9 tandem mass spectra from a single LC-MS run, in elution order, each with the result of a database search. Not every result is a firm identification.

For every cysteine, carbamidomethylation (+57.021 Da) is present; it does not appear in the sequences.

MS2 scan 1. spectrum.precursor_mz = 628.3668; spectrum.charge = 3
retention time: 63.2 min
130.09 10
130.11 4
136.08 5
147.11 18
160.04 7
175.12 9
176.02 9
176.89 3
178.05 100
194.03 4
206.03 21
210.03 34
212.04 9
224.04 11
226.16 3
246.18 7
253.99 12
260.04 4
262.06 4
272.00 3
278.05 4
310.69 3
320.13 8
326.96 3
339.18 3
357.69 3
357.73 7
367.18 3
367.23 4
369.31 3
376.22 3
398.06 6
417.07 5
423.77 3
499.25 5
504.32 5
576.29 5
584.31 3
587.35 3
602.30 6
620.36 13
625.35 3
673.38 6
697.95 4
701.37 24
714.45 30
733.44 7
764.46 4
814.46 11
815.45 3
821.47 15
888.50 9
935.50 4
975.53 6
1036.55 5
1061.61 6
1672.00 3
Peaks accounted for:
m/z 130.09: y1-NH3
m/z 147.11: y1
m/z 246.18: y2
m/z 310.69: b5^2
m/z 367.23: b6^2
m/z 423.77: b7^2
m/z 587.35: y5
m/z 620.36: b5
m/z 733.44: b6
m/z 821.47: y7
m/z 935.50: y8
m/z 1036.55: y9
m/z 1061.61: b9
Best match: VLRNHLLTNPHNNIVK via the M+1 peak (confidence 0.99)
Elemental formula: C83H140N28O22 | Calculated monoisotopic mass: 1881.0697 Da | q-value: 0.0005 | From protein: Uncharacterized protein (LtaPh_2005600, A0A640KEI6) | Position in protein: 234-249

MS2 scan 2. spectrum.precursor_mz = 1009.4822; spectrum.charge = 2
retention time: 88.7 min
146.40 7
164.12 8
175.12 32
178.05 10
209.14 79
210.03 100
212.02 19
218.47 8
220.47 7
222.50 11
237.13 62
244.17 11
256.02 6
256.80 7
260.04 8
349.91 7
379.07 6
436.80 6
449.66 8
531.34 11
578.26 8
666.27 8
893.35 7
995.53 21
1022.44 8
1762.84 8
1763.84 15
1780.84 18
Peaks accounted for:
m/z 175.12: y1
m/z 209.14: a2
m/z 237.13: b2
m/z 531.34: y4
m/z 578.26: b5
m/z 995.53: y8
m/z 1022.44: b9
m/z 1762.84: y15-H2O
m/z 1763.84: y15-H2O M+1
m/z 1780.84: y15
Best match: HVPEDESLDAYTESLRR via the M+1 peak (confidence 0.80)

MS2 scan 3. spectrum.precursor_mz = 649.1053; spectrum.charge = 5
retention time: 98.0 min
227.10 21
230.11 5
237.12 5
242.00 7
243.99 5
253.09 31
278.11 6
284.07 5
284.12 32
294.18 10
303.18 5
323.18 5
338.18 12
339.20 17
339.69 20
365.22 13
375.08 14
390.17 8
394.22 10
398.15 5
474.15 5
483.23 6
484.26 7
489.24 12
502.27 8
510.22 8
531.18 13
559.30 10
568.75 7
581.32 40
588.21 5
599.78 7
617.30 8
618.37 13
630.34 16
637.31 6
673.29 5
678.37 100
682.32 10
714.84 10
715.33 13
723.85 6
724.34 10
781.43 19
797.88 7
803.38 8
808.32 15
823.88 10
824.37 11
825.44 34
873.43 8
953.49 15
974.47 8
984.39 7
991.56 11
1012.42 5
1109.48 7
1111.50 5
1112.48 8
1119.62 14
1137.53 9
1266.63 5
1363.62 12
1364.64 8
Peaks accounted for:
m/z 237.12: y2
m/z 253.09: b2
m/z 284.12: int PDA
m/z 323.18: int GHK
m/z 365.22: y3
m/z 390.17: int PEY
m/z 394.22: int AGHK
m/z 398.15: b3-H2O
m/z 483.23: b13^3
m/z 502.27: y4
m/z 510.22: int PDAPE
m/z 531.18: b4
m/z 559.30: y5
m/z 568.75: b10^2
m/z 588.21: b5
m/z 630.34: y6
m/z 682.32: y12^2
m/z 715.33: b13-H2O^2
m/z 724.34: b13^2
m/z 797.88: b14^2
m/z 823.88: y15^2
m/z 873.43: y8
m/z 974.47: y9
m/z 1137.53: y10
m/z 1363.62: y12
Best match: HDYN[+0.9840]GPSHRAPITFPDAPEYTNEAGHKAF via the M+1 peak (confidence 0.90)
Elemental formula: C145H202N40O46 | Calculated monoisotopic mass: 3239.4697 Da | From protein: Mitochondrial RNA binding complex 1 subunit (LtaPh_2119400, A0A640KLW5) | Position in protein: 312-340

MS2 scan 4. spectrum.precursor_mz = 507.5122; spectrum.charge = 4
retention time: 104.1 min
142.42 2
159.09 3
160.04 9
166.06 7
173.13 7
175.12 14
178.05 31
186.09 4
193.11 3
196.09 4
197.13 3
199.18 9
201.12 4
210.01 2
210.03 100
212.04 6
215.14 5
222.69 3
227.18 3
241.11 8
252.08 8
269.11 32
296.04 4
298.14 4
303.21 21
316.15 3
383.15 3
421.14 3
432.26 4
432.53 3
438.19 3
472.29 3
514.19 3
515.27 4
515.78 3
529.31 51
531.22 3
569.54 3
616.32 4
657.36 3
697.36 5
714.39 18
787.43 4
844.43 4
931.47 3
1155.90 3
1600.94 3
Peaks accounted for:
m/z 175.12: y1
m/z 241.11: a2
m/z 269.11: b2
m/z 298.14: int LDS-H2O
m/z 303.21: y2
m/z 316.15: int LDS
m/z 383.15: b4
m/z 432.26: y3
m/z 514.19: b5
m/z 515.27: y9^2
m/z 529.31: y4
m/z 657.36: y5
m/z 697.36: y6-NH3
m/z 714.39: y6
Best match: MHGGMKELLDSLGQPEKR via the M+1 peak (confidence 0.99)
Elemental formula: C85H144N26O27S2 | Calculated monoisotopic mass: 2025.0136 Da | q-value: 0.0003 | From protein: Uncharacterized protein (LtaPh_1415400, A0A640KCN8) | Position in protein: 376-393

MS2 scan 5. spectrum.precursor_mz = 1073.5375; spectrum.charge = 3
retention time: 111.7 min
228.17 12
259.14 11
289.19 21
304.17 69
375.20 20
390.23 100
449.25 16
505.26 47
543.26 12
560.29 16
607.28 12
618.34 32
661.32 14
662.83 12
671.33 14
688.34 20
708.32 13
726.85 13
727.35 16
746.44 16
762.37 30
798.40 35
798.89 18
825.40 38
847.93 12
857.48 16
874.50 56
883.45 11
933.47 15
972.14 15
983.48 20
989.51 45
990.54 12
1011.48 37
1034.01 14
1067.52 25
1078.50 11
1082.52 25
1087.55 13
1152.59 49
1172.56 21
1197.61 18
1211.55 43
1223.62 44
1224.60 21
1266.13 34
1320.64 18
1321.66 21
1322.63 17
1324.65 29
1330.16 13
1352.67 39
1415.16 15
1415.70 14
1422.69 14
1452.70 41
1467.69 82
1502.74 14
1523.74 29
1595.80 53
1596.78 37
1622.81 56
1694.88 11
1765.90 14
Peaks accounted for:
m/z 228.17: int VK
m/z 289.19: y3
m/z 304.17: b3
m/z 375.20: b4
m/z 390.23: y4
m/z 505.26: y5
m/z 543.26: b6-NH3
m/z 560.29: b6
m/z 618.34: y6
m/z 662.83: b12^2
m/z 671.33: b7-NH3
m/z 688.34: b7
m/z 726.85: b13^2
m/z 727.35: b13^2 M+1
m/z 746.44: y7
m/z 762.37: b14^2
m/z 798.40: y14^2
m/z 825.40: b8
m/z 847.93: y15^2
m/z 857.48: y8-NH3
m/z 874.50: y8
m/z 883.45: y16^2
m/z 933.47: b17^2
m/z 983.48: a9
m/z 989.51: y9
m/z 1011.48: b9
m/z 1067.52: precursor-NH3^3
m/z 1082.52: b10
m/z 1152.59: y10
m/z 1172.56: b21^2
m/z 1211.55: b11
m/z 1223.62: y11
m/z 1324.65: b12
m/z 1352.67: y12
m/z 1452.70: b13
m/z 1467.69: y13
m/z 1523.74: b14
m/z 1595.80: y14
m/z 1622.81: b15
m/z 1694.88: y15
m/z 1765.90: y16
Best match: FGVAGQQHWAELQAVKDEAYDQKLDTAAK via the M+1 peak (confidence 0.99)
Elemental formula: C143H217N39O46 | Calculated monoisotopic mass: 3216.5840 Da | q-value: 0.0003 | From protein: Trichohyalin (LtaPh_2210000, A0A640KG94) | Position in protein: 207-235

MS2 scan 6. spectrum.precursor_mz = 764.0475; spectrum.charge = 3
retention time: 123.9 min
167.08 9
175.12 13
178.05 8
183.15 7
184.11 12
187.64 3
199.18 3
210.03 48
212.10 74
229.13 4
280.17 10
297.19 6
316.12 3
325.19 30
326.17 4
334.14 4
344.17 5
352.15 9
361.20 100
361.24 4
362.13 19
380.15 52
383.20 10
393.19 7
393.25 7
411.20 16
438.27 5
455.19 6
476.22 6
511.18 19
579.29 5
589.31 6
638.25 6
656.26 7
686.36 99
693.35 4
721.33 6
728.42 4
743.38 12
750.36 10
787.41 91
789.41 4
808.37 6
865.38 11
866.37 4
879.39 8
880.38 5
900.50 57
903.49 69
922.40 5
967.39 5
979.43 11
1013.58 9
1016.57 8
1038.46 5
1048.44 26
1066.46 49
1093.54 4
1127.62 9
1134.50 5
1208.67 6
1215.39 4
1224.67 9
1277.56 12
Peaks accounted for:
m/z 175.12: y1
m/z 184.11: int PN-CO
m/z 212.10: int PN
m/z 325.19: int PNL
m/z 326.17: int PLD
m/z 344.17: y2-NH3
m/z 361.20: y2
m/z 383.20: a4
m/z 393.19: b4-H2O
m/z 411.20: b4
m/z 438.27: int PNLL
m/z 455.19: int PAGGGN[+0.9840]
m/z 476.22: y3
m/z 579.29: b6
m/z 589.31: y4
m/z 686.36: y5
m/z 750.36: b9
m/z 787.41: y6
m/z 865.38: b10
m/z 900.50: y7
m/z 922.40: b11
m/z 979.43: b12
m/z 1013.58: y8
m/z 1038.46: a13
m/z 1048.44: b13-H2O
m/z 1066.46: b13
m/z 1127.62: y9
m/z 1224.67: y10
m/z 1277.56: b15
Best match: VSSHPAGGGN[+0.9840]GGSPNLLTPLDWR (confidence 0.98)
Elemental formula: C99H152N30O33 | Calculated monoisotopic mass: 2289.1138 Da | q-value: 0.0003 | From protein: Ribosomal protein L2, putative (LtaPh_0802700, A0A640KEJ0) | Position in protein: 358-380

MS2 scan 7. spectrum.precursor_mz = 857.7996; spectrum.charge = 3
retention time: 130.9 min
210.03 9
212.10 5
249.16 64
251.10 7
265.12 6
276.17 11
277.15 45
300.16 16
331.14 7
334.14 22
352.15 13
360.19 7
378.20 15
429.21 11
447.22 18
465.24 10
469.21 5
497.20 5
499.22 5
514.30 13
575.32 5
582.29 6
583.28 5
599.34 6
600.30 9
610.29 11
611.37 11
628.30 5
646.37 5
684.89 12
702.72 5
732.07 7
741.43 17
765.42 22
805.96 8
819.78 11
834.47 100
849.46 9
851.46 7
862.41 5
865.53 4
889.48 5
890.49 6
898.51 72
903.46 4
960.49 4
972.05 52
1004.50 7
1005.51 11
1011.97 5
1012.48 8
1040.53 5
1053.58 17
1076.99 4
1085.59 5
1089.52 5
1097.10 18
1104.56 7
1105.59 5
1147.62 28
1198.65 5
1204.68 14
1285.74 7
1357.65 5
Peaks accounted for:
m/z 212.10: int PN
m/z 249.16: a2
m/z 251.10: int SY
m/z 265.12: int YT
m/z 276.17: int FK
m/z 277.15: b2
m/z 300.16: int GEL
m/z 334.14: int YTS-H2O
m/z 352.15: int YTS
m/z 360.19: b3-H2O
m/z 378.20: b3
m/z 447.22: b4-H2O
m/z 465.24: b4
m/z 499.22: int TSYF
m/z 514.30: y4
m/z 600.30: a5
m/z 610.29: b5-H2O
m/z 628.30: b5
m/z 684.89: y11^2
m/z 741.43: y12^2
m/z 765.42: y19^3
m/z 805.96: y13^2
m/z 819.78: y20^3
m/z 834.47: y14^2
m/z 851.46: precursor-H2O^3
m/z 865.53: y7-NH3
m/z 898.51: y15^2
m/z 903.46: b7
m/z 960.49: b8
m/z 972.05: y16^2
m/z 1053.58: y17^2
m/z 1089.52: b9
m/z 1097.10: y18^2
m/z 1147.62: y19^2
m/z 1198.65: b20^2
m/z 1204.68: y10-NH3
Best match: LYTSYFKGELFPNQLVRPLER via the M+1 peak (confidence 0.99)
Elemental formula: C121H184N30O32 | Calculated monoisotopic mass: 2569.3693 Da | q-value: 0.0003 | From protein: Uncharacterized protein (LtaPh_3026500, A0A640KMQ3) | Position in protein: 122-142

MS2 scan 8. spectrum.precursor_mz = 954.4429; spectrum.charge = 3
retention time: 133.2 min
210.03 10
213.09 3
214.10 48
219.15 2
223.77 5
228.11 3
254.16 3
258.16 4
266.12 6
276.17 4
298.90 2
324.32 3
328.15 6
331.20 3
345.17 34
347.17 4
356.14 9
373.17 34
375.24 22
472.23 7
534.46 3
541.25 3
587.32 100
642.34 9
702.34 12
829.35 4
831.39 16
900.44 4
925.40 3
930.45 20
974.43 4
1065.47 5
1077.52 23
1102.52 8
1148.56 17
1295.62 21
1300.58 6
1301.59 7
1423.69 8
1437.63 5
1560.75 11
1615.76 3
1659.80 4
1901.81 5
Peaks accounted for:
m/z 213.09: int DP
m/z 258.16: y2-H2O
m/z 266.12: int HQ
m/z 276.17: y2
m/z 345.17: a2
m/z 347.17: int QFA
m/z 373.17: b2
m/z 375.24: y3
m/z 472.23: b3
m/z 541.25: b4-H2O
m/z 587.32: y5
m/z 702.34: y6
m/z 831.39: y7
m/z 925.40: b7
m/z 930.45: y8
m/z 1077.52: y9
m/z 1148.56: y10
m/z 1295.62: y11
m/z 1300.58: b10
m/z 1301.59: b10 M+1
m/z 1423.69: y12
m/z 1437.63: b11
m/z 1560.75: y13
m/z 1659.80: y14
Best match: WWVSNDHEFVHQFAFVEDPDVTR via the M+1 peak (confidence 0.99)
Elemental formula: C133H178N34O38 | Calculated monoisotopic mass: 2859.3041 Da | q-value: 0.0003 | From protein: Uncharacterized protein (LtaPh_3307500, A0A640KQZ2) | Position in protein: 126-148

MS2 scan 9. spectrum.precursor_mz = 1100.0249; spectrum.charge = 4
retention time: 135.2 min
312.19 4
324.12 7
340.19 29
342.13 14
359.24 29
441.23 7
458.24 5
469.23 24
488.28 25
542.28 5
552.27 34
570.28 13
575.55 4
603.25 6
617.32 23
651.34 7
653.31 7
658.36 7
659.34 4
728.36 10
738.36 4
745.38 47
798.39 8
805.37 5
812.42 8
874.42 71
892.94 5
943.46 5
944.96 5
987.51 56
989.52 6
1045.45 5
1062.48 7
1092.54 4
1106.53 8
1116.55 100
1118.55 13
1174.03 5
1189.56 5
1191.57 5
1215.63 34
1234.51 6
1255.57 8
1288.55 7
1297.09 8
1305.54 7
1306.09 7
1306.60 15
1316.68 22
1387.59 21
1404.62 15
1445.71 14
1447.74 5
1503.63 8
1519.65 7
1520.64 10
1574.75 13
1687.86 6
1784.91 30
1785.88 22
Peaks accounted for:
m/z 340.19: int PIE
m/z 359.24: y3
m/z 441.23: int TPIE
m/z 469.23: int PIEE
m/z 488.28: y4
m/z 570.28: int PIEET
m/z 603.25: b5-NH3
m/z 617.32: y5
m/z 728.36: y6-NH3
m/z 745.38: y6
m/z 805.37: b7
m/z 874.42: y7
m/z 892.94: y15^2
m/z 943.46: y16^2
m/z 987.51: y8
m/z 1045.45: b10-NH3
m/z 1062.48: b10
m/z 1116.55: y9
m/z 1174.03: b23^2
m/z 1215.63: y10
m/z 1234.51: b12
m/z 1255.57: b24^2
m/z 1297.09: b25-H2O^2
m/z 1305.54: b13
m/z 1306.09: b25^2
m/z 1306.60: b25^2 M+1
m/z 1316.68: y11
m/z 1387.59: b14-NH3
m/z 1404.62: b14
m/z 1445.71: y12
m/z 1519.65: b15
m/z 1520.64: b15 M+1
m/z 1574.75: y13
m/z 1687.86: y14
m/z 1784.91: y15
Best match: QQPHEGQGAEGDAVN[+0.9840]GNKVAQVMYTPIEETVELEQEEALR via the M+2 peak (confidence 0.70); or QQPHEGQGAEGDAVNGN[+0.9840]KVAQVMYTPIEETVELEQEEALR via the M+2 peak (confidence 0.15)
From protein: Uncharacterized protein (LtaPh_1405900, A0A640KBM2) | Position in protein: 330-369

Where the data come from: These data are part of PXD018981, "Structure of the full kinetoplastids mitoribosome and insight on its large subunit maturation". Species listed for the study: Leishmania tarentolae and Trypanosoma cruzi cruzi. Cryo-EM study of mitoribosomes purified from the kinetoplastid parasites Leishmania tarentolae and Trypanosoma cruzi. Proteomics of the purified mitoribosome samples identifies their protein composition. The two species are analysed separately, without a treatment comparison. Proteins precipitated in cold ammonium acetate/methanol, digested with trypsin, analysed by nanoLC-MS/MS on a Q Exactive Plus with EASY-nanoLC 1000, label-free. Peptides were generated by digestion with trypsin. The fragments were produced by HCD.